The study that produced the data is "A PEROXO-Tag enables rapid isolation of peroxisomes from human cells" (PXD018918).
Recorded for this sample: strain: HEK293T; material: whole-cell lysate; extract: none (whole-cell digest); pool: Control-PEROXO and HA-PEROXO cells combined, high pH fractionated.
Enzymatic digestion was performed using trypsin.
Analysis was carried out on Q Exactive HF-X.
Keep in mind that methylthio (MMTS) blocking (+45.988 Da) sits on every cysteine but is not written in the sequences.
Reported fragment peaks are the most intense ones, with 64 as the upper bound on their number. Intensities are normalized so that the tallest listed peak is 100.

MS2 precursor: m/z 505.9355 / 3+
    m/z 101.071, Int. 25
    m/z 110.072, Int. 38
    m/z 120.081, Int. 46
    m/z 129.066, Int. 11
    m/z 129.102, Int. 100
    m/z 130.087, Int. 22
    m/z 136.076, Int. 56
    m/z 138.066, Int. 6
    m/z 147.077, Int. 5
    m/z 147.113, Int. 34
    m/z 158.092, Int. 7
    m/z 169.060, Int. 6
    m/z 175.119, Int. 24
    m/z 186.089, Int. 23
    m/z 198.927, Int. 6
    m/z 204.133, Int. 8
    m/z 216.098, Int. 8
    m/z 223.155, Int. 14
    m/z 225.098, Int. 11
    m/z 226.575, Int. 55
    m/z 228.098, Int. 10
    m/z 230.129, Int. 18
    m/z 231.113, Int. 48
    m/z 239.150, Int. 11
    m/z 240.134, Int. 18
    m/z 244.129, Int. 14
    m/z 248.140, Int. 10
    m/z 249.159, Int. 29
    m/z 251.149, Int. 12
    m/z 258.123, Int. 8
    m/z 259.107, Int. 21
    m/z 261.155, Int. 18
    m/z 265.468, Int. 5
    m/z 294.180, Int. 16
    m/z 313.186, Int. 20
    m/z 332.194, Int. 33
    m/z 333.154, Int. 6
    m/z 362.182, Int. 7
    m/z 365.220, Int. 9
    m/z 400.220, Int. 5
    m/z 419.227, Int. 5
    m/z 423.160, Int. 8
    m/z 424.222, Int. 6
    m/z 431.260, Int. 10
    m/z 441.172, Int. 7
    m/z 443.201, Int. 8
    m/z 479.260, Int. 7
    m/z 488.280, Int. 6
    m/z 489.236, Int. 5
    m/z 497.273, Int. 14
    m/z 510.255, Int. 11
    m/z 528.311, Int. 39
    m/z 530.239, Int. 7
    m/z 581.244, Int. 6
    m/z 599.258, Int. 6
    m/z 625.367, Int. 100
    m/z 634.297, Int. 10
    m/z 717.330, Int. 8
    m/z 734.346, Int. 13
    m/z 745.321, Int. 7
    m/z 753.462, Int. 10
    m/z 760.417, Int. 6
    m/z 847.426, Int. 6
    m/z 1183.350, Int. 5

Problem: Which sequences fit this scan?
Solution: QFGQSSQKPPVAGGK 99%

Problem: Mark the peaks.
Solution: 101.071 (a1); 120.081 (immonium F); 129.102 (y1-H2O); 130.087 (y1-NH3); 147.113 (y1); 204.133 (y2); 244.129 (y3-NH3); 248.140 (a2); 258.123 (b2-H2O); 259.107 (b2-NH3); 261.155 (y3); 294.180 (int. PPV); 313.186 (y7^2+); 332.194 (y4); 333.154 (b3); 365.220 (int. PPVA); 431.260 (y5); 443.201 (b4-H2O); 479.260 (int. PPVAGG); 528.311 (y6); 530.239 (b5-H2O); 625.367 (y7); 745.321 (b7-H2O); 753.462 (y8)

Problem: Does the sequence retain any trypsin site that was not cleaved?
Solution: No missed sites.

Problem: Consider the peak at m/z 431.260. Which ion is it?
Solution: The annotation at m/z 431.260 is y5, which stands for the last 5 residues (VAGGK), charge 1+.